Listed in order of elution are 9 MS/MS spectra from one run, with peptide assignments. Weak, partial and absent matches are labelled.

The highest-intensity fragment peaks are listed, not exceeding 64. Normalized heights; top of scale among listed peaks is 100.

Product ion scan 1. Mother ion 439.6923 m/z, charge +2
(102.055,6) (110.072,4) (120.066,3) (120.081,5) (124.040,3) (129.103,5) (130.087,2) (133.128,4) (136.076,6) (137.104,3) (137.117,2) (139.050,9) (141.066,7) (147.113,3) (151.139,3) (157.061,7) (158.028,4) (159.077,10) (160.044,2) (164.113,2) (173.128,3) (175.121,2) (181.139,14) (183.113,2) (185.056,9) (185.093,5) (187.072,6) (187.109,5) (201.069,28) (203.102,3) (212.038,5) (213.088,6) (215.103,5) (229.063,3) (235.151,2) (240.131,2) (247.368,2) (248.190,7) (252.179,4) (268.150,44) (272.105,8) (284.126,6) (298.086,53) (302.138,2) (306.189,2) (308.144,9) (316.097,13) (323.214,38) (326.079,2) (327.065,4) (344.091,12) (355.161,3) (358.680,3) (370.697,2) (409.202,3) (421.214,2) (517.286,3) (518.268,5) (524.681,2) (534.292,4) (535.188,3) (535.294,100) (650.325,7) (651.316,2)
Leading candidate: C[+125.0477]DPDAAR[+6.0201]
ID confidence: 0.85
Also possible: none
From protein: Inorganic pyrophosphatase (PPA1, Q15181); Neutral mass: 877.370 Da
Fragment assignments:
DA-CO internal	159.077
y1-NH3+	164.113
y1+	181.139
DP-CO internal	185.093
DA internal	187.072
a1+	201.069
DP internal	213.088
y2-NH3+	235.151
y2+	252.179
y5++	268.150
PDA internal	284.126
y3-NH3+	306.189
a2+	316.097
y3+	323.214
b2-H2O+	326.079
b2+	344.091
PDAA internal	355.161
y4-NH3+	421.214
y5-H2O+	517.286
y5-NH3+	518.268
y5+	535.294
y6+	650.325

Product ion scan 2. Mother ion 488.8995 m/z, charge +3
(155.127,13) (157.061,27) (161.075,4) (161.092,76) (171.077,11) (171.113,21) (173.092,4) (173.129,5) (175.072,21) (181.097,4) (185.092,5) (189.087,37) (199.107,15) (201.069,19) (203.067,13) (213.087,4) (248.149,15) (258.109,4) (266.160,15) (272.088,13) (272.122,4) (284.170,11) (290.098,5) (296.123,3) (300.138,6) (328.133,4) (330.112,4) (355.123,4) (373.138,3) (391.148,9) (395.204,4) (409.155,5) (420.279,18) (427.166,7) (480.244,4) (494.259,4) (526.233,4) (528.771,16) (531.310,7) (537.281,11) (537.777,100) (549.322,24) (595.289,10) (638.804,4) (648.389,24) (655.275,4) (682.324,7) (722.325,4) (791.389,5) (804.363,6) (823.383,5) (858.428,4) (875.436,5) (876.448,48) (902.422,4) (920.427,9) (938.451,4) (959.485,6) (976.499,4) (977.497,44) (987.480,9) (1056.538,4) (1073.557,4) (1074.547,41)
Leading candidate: TSSDPTC[+125.0477]VEK[+8.0142]EK[+8.0142]
ID confidence: 0.90
Also possible: none
From protein: Exportin-1 (XPO1, O14980); Neutral mass: 1463.677 Da
Fragment assignments:
y1+	155.127
SS-H2O internal	157.061
a2+	161.092
b2-H2O+	171.077
PT-CO internal	171.113
SS internal	175.072
PT-H2O internal	181.097
DP-CO internal	185.092
b2+	189.087
PT internal	199.107
SD internal	203.067
DP internal	213.087
b3-H2O+	258.109
y2-H2O+	266.160
SSD-H2O internal	272.088
y2+	284.170
SSD internal	290.098
C[+125.0477]V-CO internal	300.138
C[+125.0477]V internal	328.133
TC[+125.0477] internal	330.112
b4-H2O+	373.138
b4+	391.148
EK[+8.0142]E internal	395.204
PTC[+125.0477]-H2O internal	409.155
y3+	420.279
PTC[+125.0477] internal	427.166
y7-H2O++	480.244
PTC[+125.0477]V internal	526.233
y8-H2O++	528.771
y4-H2O+	531.310
y8++	537.777
y4+	549.322
y9++	595.289
y10++	638.804
y5+	648.389
PTC[+125.0477]VE internal	655.275
y11++	682.324
PTC[+125.0477]VEK[+8.0142] internal	791.389
y6-H2O+	858.428
y6+	876.448
y7-H2O+	959.485
y7+	977.497
y8-H2O+	1056.538
y8+	1074.547

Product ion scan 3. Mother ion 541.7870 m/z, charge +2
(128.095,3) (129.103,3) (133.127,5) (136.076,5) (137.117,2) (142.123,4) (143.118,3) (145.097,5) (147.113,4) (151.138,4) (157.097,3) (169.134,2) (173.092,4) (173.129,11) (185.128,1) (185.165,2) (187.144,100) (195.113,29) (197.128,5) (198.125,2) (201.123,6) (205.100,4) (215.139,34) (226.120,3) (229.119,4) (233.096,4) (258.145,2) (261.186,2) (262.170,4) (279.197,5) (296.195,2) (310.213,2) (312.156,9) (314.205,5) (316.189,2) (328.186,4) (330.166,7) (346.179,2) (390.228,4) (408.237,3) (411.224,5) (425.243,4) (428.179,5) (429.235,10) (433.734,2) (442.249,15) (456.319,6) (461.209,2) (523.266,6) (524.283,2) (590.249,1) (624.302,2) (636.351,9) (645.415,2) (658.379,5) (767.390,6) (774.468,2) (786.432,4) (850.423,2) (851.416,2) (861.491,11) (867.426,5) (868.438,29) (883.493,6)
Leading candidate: TITMLDEQK[+4.0251]
ID confidence: 0.99
Also possible: none
Chemical formula: C45H75[2H]4N11O17S; Theoretical neutral mass: 1081.5627 Da; Backbone bonds with an ion: 7 of 8; From protein: Synaptosomal-associated protein 23 (SNAP23, O00161); Neutral mass: 1081.559 Da
Fragment assignments:
y1-H2O+	133.127
y1+	151.138
a2+	187.144
b2-H2O+	197.128
LD-CO internal	201.123
TM-CO internal	205.100
b2+	215.139
LD internal	229.119
TM internal	233.096
y2-H2O+	261.186
y2-NH3+	262.170
y2+	279.197
b3+	316.189
ITM internal	346.179
y3-H2O+	390.228
y3+	408.237
TMLD internal	461.209
y4+	523.266
y5+	636.351
y6+	767.390
y7-H2O+	850.423
y7-NH3+	851.416
y7+	868.438

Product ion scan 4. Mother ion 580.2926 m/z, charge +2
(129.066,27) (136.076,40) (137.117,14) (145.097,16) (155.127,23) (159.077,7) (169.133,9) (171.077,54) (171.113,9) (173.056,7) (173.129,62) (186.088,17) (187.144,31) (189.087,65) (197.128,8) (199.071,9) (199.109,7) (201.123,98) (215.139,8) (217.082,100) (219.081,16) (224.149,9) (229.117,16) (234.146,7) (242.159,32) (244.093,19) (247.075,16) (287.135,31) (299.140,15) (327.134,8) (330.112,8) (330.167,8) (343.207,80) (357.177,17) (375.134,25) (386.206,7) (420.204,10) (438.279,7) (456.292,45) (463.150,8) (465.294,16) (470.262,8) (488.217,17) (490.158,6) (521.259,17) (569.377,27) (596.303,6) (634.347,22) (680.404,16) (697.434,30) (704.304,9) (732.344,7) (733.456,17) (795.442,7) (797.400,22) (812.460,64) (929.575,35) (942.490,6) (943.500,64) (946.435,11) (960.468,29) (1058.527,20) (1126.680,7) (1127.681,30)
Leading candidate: TDMDQIITSK[+8.0142]
ID confidence: 0.99
Also possible: none
Chemical formula: C41[13C]6H82N10[15N]2O19S; Theoretical neutral mass: 1158.5682 Da; Backbone bonds with an ion: 9 of 9; From protein: Protein Niban 2 (NIBAN2, Q96TA1); Neutral mass: 1158.571 Da
Fragment assignments:
y1-H2O+	137.117
y1+	155.127
IT-CO internal	187.144
a2+	189.087
IT-H2O internal	197.128
b2-H2O+	199.071
IT internal	215.139
b2+	217.082
DM-CO internal	219.081
y2-H2O+	224.149
y2+	242.159
DQ internal	244.093
DM internal	247.075
b3-H2O+	330.112
y3+	343.207
DQI internal	357.177
MDQ internal	375.134
y4-H2O+	438.279
y4+	456.292
b4+	463.150
DQII internal	470.262
MDQI internal	488.217
DMDQ internal	490.158
y9-NH3++	521.259
y5+	569.377
y6-NH3+	680.404
y6+	697.434
y7-NH3+	795.442
y7+	812.460
y8+	943.500
y9+	1058.527

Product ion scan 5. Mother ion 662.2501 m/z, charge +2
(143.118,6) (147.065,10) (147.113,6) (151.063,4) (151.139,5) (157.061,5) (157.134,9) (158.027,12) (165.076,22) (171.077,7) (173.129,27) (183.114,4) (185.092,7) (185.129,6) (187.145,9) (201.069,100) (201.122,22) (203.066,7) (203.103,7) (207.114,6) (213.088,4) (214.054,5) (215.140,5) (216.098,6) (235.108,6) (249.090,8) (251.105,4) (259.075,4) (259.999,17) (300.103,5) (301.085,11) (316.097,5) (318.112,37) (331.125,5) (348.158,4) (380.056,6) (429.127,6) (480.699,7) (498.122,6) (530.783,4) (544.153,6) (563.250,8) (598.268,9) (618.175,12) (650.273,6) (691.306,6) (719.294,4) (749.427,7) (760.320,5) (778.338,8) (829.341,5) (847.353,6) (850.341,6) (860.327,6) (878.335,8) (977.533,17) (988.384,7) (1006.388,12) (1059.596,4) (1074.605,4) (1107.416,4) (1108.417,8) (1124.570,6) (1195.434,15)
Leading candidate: GASDK[+4.0251]C[+125.0477]SC[+125.0477]C[+125.0477]A
ID confidence: 0.80
Also possible: none
Neutral mass: 1322.486 Da
Fragment assignments:
b3+	216.098
y2-H2O+	300.103
y2+	318.112
b4+	331.125
b6+	691.306
b7-H2O+	760.320
b7+	778.338
b8-H2O+	988.384
b8+	1006.388
y7+	1108.417
y8+	1195.434

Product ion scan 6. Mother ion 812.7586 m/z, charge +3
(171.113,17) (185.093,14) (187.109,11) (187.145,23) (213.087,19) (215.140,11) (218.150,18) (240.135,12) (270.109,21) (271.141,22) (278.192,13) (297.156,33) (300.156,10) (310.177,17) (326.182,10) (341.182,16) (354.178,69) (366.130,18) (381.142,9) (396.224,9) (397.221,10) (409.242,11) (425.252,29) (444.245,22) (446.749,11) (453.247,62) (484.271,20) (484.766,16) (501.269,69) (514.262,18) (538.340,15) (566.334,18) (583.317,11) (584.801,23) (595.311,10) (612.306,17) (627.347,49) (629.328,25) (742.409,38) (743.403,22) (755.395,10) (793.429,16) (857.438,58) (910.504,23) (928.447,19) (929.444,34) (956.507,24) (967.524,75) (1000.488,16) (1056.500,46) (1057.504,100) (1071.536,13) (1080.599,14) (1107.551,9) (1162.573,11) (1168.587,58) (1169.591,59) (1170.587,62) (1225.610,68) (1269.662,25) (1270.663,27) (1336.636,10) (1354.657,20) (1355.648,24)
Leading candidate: IK[+114.0429]GDVPSVGLEGPDVDLQGPEAK with an M+2 precursor
ID confidence: 0.99
Also possible: none
Chemical formula: C105H172N28O38; Theoretical neutral mass: 2433.2387 Da; Backbone bonds with an ion: 14 of 22; From protein: Neuroblast differentiation-associated protein AHNAK (AHNAK, Q09666); Neutral mass: 2435.254 Da (M+2 peak)
Fragment assignments:
GL internal	171.113
PS internal	185.093
SV internal	187.109
PD internal	213.087
y2+	218.150
GPD internal	270.109
GLE internal	300.156
PSVG internal	341.182
b3-NH3+	396.224
y4+	444.245
b8-H2O++	446.749
b9++	484.271
y5+	501.269
K[+114.0429]GDV internal	514.262
y11++	584.801
y6-NH3+	612.306
b5+	627.347
y6+	629.328
y7+	742.409
b7-H2O+	793.429
y8+	857.438
b8+	910.504
y9+	956.507
b9+	967.524
y10+	1071.536
b10+	1080.599
y11+	1168.587
y11+ 13C	1169.591
y11+ 13C2	1170.587
y12+	1225.610
y13-H2O+	1336.636
y13+	1354.657

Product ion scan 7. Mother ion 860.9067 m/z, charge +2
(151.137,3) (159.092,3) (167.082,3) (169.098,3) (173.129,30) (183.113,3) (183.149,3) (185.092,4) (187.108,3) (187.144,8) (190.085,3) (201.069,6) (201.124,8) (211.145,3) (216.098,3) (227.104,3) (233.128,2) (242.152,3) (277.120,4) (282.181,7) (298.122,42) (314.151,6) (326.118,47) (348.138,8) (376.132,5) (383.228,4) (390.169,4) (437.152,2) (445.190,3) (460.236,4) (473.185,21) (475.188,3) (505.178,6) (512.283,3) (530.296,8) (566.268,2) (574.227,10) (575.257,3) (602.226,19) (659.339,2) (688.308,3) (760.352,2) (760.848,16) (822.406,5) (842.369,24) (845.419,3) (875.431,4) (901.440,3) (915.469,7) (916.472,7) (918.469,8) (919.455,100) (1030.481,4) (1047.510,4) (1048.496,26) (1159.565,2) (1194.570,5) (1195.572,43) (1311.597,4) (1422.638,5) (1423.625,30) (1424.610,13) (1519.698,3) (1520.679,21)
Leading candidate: SLPC[+125.0477]FEPYEFTPR[+10.0083]
ID confidence: 0.90
Also possible: none
From protein: DNA-directed RNA polymerase I subunit RPA1 (POLR1A, O95602); Neutral mass: 1719.799 Da
Fragment assignments:
a2+	173.129
b2-H2O+	183.113
LP-CO internal	183.149
b2+	201.124
LP internal	211.145
EP internal	227.104
FE internal	277.120
y2+	282.181
PC[+125.0477]-CO internal	298.122
PC[+125.0477] internal	326.118
C[+125.0477]F-CO internal	348.138
C[+125.0477]F internal	376.132
y3+	383.228
EPY internal	390.169
y7++	460.236
PC[+125.0477]F internal	473.185
C[+125.0477]FE internal	505.178
y4-H2O+	512.283
y4+	530.296
PC[+125.0477]FE internal	602.226
y5+	659.339
y11++	760.848
y6+	822.406
y7-H2O+	901.440
y7+	919.455
y8-H2O+	1030.481
y8+	1048.496
y9+	1195.572
y10+	1423.625
y11+	1520.679

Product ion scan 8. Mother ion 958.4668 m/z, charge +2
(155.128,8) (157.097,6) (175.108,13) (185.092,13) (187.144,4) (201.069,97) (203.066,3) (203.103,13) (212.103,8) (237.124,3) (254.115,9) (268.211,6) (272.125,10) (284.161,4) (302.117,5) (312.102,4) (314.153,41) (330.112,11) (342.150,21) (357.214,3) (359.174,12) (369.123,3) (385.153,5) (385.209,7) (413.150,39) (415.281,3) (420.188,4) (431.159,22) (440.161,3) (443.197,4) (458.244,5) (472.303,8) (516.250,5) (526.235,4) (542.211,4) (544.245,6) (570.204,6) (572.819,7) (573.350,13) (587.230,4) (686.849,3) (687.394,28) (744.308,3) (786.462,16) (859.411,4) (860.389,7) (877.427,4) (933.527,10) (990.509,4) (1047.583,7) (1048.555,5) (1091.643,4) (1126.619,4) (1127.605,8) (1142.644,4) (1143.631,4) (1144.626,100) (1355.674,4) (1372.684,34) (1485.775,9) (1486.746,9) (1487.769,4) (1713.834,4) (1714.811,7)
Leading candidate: TTC[+125.0477]LC[+125.0477]PNFVNTGFIK[+8.0142]
ID confidence: 0.90
Also possible: none
From protein: Estradiol 17-beta-dehydrogenase 11 (HSD17B11, Q8NBQ5); Neutral mass: 1914.919 Da
Fragment assignments:
y1+	155.128
a2+	175.108
b2-H2O+	185.092
b2+	203.103
PN internal	212.103
y2+	268.211
TC[+125.0477]-CO internal	302.117
TC[+125.0477]-H2O internal	312.102
C[+125.0477]L-CO internal	314.153
TC[+125.0477] internal	330.112
C[+125.0477]L internal	342.150
PNF internal	359.174
b3-H2O+	413.150
y3+	415.281
NTGF internal	420.188
b3+	431.159
C[+125.0477]PN internal	440.161
TC[+125.0477]L internal	443.197
PNFV internal	458.244
y4+	472.303
a4+	516.250
b4-H2O+	526.235
b4+	544.245
C[+125.0477]LC[+125.0477] internal	570.204
y10++	572.819
y5+	573.350
C[+125.0477]PNF internal	587.230
y11++	686.849
y6+	687.394
y7+	786.462
y8+	933.527
y9+	1047.583
y10-H2O+	1126.619
y10-NH3+	1127.605
y10+	1144.626
y11-NH3+	1355.674
y11+	1372.684
y12+	1485.775
y13+	1713.834

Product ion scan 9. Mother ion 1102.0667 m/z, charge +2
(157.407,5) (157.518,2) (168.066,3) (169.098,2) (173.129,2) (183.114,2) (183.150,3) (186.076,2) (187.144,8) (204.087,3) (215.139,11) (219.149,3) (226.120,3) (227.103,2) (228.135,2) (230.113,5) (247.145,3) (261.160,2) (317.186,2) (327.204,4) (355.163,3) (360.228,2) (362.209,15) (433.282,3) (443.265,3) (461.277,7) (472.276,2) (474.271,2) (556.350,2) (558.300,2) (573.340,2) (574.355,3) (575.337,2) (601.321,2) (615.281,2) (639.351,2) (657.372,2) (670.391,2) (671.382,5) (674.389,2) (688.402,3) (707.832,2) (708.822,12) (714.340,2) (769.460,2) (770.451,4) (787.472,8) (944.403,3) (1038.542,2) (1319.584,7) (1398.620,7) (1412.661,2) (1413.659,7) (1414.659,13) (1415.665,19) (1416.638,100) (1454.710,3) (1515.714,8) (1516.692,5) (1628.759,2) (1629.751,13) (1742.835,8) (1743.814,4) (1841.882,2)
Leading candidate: TLFVLNVPPYC[+125.0477]TEESLSR[+10.0083]
ID confidence: 0.90
Also possible: none
From protein: Ribosomal RNA-processing protein 7 homolog A (RRP7A, Q9Y3A4); Neutral mass: 2202.119 Da
Fragment assignments:
a2+	187.144
b2+	215.139
FV-CO internal	219.149
LN internal	228.135
FV internal	247.145
LF internal	261.160
VLN internal	327.204
LFV internal	360.228
b3+	362.209
a4+	433.282
b4-H2O+	443.265
b4+	461.277
y4+	472.276
FVLN internal	474.271
b5-H2O+	556.350
y5+	601.321
b6-H2O+	670.391
b6-NH3+	671.382
b6+	688.402
y11++	708.822
b7-H2O+	769.460
b7-NH3+	770.451
b7+	787.472
y10+	1319.584
y11-H2O+	1398.620
y11+	1416.638
y12+	1515.714
y13+	1629.751
y14+	1742.835

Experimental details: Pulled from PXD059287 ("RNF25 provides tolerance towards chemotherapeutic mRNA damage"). The sample was obtained from Homo sapiens. The sample: strain: HAP1; material: cells; dose: 5 µM; time: 4 hours; extract: diGly (ubiquitin remnant) peptide enrichment. The proteins were cleaved with trypsin. Acquisition details: instrument Q Exactive Plus, fragmentation HCD.